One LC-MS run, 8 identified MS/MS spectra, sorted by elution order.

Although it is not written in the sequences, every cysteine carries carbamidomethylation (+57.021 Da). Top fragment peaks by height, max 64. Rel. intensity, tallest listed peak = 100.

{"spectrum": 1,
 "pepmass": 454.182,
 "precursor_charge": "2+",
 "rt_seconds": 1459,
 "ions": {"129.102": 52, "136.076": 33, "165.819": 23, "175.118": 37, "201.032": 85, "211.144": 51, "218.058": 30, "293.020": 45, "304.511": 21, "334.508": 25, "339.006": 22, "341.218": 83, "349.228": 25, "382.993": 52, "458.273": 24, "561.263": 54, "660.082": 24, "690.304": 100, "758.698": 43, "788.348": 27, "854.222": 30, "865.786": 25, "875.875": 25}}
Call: GCEAEADR
Reliability: probable
Competing matches: none found
Fragment annotation:
- 175.118: y1
- 218.058: b2
- 561.263: y5
- 690.304: y6

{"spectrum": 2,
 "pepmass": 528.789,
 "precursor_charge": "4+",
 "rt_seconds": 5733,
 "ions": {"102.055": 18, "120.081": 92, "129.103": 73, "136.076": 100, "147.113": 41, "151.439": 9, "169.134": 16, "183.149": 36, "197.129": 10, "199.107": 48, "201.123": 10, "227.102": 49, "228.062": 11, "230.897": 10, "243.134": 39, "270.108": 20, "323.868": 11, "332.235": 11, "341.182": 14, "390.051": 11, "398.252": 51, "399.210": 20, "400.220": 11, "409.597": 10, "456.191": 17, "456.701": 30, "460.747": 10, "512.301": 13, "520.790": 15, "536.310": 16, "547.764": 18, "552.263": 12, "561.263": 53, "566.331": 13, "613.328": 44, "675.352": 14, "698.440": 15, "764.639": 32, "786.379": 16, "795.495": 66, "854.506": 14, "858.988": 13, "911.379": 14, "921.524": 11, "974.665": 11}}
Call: EGM(+15.99)FHHGVPIPVPPLEVLK
Reliability: probable
Competing matches: none found
Fragment annotation:
- 102.055: a1
- 120.081: immonium F
- 129.103: y1-H2O
- 147.113: y1
- 270.108: b3-CH4SO
- 398.252: y7^2+
- 456.191: b8^2+
- 536.310: internal-PPLEV
- 552.263: b10-H2O^2+
- 561.263: b10^2+
- 698.440: y6
- 795.495: y7
- 911.379: b8

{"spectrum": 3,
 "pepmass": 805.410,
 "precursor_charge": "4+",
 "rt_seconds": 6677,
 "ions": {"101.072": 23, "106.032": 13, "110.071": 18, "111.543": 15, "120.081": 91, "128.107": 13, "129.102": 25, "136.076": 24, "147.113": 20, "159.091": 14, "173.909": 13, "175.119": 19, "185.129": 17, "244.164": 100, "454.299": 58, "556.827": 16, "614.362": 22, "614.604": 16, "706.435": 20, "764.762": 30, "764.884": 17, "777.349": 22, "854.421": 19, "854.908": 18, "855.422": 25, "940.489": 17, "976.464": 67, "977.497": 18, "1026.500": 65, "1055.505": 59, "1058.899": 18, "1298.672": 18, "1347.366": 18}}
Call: CGHLTADVQVFPRPEPFVIDEEIDPIPK
Reliability: probable
Competing matches: none found
Fragment annotation:
- 101.072: immonium Q
- 110.071: immonium H
- 120.081: immonium F
- 129.102: y1-H2O
- 147.113: y1
- 244.164: y2
- 454.299: y4
- 854.421: b15^2+
- 940.489: y8
- 976.464: b17^2+
- 1055.505: y9

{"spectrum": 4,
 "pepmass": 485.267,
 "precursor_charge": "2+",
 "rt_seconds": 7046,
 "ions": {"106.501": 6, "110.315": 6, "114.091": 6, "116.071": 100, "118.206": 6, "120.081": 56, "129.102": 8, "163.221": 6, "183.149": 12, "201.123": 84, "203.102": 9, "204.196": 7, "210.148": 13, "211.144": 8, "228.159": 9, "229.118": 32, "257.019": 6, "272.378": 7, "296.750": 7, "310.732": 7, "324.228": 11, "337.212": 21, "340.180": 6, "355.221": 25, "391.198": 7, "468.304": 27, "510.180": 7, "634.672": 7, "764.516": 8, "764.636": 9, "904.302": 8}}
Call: DLASPLLGSP
Reliability: probable
Competing matches: none found
Fragment annotation:
- 116.071: y1
- 183.149: internal-PL-CO
- 201.123: a2
- 203.102: y2
- 211.144: internal-PL
- 229.118: b2
- 324.228: internal-PLL

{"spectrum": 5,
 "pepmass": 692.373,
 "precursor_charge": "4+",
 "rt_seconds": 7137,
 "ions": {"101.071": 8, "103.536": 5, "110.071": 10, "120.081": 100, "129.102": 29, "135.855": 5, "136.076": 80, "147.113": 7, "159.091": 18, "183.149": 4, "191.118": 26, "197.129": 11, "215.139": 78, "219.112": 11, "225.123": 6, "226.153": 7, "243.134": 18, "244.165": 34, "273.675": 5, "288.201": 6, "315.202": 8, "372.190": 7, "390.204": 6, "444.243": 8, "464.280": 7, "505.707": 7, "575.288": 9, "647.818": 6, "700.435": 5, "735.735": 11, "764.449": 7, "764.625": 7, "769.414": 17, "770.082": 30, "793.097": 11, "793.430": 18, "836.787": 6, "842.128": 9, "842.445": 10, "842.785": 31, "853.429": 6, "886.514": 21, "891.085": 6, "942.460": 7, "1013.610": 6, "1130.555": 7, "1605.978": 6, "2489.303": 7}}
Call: EIFATFTRPLALLYENSKLDEAPK
Reliability: probable
Competing matches: none found
Fragment annotation:
- 120.081: immonium F
- 129.102: y1-H2O
- 136.076: immonium Y
- 147.113: y1
- 191.118: internal-FA-CO
- 215.139: a2
- 219.112: internal-FA
- 225.123: b2-H2O
- 226.153: y2-H2O
- 243.134: b2
- 244.165: y2
- 315.202: y3
- 372.190: b3-H2O
- 390.204: b3
- 444.243: y4
- 735.735: y19^3+
- 769.414: y20^3+
- 793.097: y21^3+
- 793.430: y21^3+ M+1
- 842.128: y22^3+
- 1130.555: y10

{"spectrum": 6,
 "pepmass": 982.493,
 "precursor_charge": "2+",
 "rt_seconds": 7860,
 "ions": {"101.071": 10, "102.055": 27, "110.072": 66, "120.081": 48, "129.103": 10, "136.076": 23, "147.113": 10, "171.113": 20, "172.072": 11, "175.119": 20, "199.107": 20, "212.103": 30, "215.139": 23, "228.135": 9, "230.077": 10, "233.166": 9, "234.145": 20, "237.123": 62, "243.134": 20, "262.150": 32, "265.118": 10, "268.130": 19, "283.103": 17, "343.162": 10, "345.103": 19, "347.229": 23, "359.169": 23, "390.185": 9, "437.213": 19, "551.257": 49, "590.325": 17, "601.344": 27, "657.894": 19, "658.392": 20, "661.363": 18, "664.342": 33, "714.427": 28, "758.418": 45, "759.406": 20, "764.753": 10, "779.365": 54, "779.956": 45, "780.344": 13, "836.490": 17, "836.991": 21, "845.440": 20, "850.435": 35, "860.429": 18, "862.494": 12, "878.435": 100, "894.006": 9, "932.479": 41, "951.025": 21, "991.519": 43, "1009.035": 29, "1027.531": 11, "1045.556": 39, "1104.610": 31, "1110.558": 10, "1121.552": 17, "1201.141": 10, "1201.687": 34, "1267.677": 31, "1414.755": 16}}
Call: TYPTSFYLEEISSVISK
Reliability: secure
Competing matches: none found
Fragment annotation:
- 102.055: immonium E
- 120.081: immonium F
- 129.103: y1-H2O
- 136.076: immonium Y
- 147.113: y1
- 234.145: y2
- 237.123: a2
- 265.118: b2
- 347.229: y3
- 850.435: y15^2+
- 862.494: y8
- 991.519: y9
- 1104.610: y10
- 1267.677: y11
- 1414.755: y12

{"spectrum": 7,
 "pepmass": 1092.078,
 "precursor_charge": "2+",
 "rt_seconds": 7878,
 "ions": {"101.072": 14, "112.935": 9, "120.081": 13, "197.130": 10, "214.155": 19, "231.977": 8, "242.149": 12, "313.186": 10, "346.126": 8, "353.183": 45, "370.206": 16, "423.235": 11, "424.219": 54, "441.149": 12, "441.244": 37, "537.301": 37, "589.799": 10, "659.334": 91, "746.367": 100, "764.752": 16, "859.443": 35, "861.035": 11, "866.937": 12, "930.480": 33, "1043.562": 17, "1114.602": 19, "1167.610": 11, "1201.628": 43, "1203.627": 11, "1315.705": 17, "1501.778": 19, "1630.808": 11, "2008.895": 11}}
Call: QIQALEDALSALALSPEQGTK
Reliability: secure
Competing matches: none found
Fragment annotation:
- 101.072: a1
- 214.155: a2
- 242.149: b2
- 313.186: internal-IQA
- 353.183: b3-NH3
- 370.206: b3
- 423.235: b4-H2O
- 424.219: b4-NH3
- 441.244: b4
- 537.301: b5-NH3
- 659.334: y6
- 746.367: y7
- 859.443: y8
- 930.480: y9
- 1043.562: y10
- 1114.602: y11
- 1201.628: y12

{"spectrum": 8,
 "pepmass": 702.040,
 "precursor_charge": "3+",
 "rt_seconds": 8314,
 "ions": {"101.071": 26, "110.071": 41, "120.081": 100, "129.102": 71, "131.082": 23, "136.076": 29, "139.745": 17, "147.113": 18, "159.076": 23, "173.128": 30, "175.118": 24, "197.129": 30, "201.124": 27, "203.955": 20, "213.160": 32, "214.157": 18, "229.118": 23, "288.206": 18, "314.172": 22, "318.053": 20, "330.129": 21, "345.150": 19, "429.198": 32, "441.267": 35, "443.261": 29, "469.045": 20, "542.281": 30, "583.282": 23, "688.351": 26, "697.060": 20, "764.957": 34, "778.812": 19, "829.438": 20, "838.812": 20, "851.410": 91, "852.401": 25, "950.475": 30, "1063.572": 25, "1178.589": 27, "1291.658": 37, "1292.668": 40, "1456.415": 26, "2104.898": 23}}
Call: ASLDDVVLLDIVYTQFHR
Reliability: probable
Competing matches: none found
Fragment annotation:
- 101.071: immonium Q
- 110.071: immonium H
- 120.081: immonium F
- 131.082: a2
- 136.076: immonium Y
- 159.076: b2
- 175.118: y1
- 314.172: internal-DVV
- 330.129: internal-DDV
- 429.198: internal-DDVV
- 441.267: internal-VLLD
- 688.351: y5
- 851.410: y6
- 950.475: y7
- 1063.572: y8
- 1178.589: y9
- 1291.658: y10
- 1292.668: y10 M+1

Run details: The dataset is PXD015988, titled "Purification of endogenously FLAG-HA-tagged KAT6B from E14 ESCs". The analysed material came from Mus musculus. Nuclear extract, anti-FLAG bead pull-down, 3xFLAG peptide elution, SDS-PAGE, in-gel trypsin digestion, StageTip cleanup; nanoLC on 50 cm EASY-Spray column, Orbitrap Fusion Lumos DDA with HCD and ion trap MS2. Sample conditions: strain: E14 embryonic stem cells; material: nuclear extract; genotype: endogenous N-terminal FLAG-HA-tagged Kat6b; treatment: FLAG affinity purification, bait KAT6B; extract: anti-FLAG pull-down eluate, in-gel trypsin digest. The digesting enzyme was trypsin. Instrument: Orbitrap Fusion Lumos; fragmentation: HCD.